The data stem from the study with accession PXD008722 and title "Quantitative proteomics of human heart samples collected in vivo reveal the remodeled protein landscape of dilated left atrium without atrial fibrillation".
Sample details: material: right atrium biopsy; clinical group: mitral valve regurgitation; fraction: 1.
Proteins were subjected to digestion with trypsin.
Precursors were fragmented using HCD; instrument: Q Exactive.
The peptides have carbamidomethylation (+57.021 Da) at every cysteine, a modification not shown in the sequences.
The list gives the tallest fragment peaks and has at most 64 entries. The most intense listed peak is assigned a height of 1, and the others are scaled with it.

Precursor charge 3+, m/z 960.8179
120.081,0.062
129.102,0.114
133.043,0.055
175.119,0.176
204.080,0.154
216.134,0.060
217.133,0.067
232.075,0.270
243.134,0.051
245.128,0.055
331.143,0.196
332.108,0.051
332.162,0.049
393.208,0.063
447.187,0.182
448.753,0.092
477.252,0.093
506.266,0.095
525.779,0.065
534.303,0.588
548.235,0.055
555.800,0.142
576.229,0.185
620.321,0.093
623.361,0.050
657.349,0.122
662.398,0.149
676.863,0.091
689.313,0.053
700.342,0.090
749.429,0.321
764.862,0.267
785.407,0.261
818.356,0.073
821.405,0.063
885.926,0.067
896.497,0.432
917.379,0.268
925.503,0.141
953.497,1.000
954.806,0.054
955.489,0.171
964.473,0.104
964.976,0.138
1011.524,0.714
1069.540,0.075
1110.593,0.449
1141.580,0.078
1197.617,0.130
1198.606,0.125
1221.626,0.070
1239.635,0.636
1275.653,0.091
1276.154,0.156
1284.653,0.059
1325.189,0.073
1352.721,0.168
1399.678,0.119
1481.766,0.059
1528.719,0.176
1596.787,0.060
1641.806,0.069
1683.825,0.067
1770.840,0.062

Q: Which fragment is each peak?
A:
* 120.08 = imm. F
* 133.04 = a1
* 175.12 = y1
* 204.08 = a2
* 216.13 = internal-SK
* 217.13 = internal-PF-CO
* 232.08 = b2
* 243.13 = internal-EI
* 245.13 = internal-PF
* 331.14 = b3
* 332.11 = internal-SDE
* 332.16 = internal-PFS
* 393.21 = b7++
* 447.19 = internal-PFSD
* 448.75 = y7++
* 477.25 = b9++
* 506.27 = y8++
* 525.78 = b10++
* 534.30 = y4
* 555.80 = y9++
* 576.23 = internal-PFSDE
* 620.32 = y10++
* 657.35 = b6
* 662.40 = y5
* 676.86 = y11++
* 689.31 = internal-PFSDEI
* 700.34 = b13++
* 749.43 = y6
* 764.86 = b14++
* 785.41 = b7
* 821.41 = b15++
* 885.93 = b16++
* 896.50 = y7
* 925.50 = a9
* 953.50 = b9
* 954.81 = precursor-H2O+++
* 964.47 = y16++
* 964.98 = y16++ isotope
* 1011.52 = y8
* 1110.59 = y9
* 1197.62 = b11
* 1221.63 = y10-H2O
* 1239.64 = y10
* 1275.65 = y22++
* 1276.15 = y22++ isotope
* 1284.65 = b12
* 1325.19 = y23++
* 1352.72 = y11
* 1399.68 = b13
* 1481.77 = y12
* 1528.72 = b14
* 1596.79 = y13
* 1641.81 = b15
* 1683.83 = y14
* 1770.84 = b16

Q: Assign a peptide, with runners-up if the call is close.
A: CAVGLRQPAPFSDEIEVDFSKPYVR (prob. 0.99)

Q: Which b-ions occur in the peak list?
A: b2, b3, b6, b7, b9, b10, b11, b12, b13, b14, b15 and b16.

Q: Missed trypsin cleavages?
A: Yes, 1: after R6.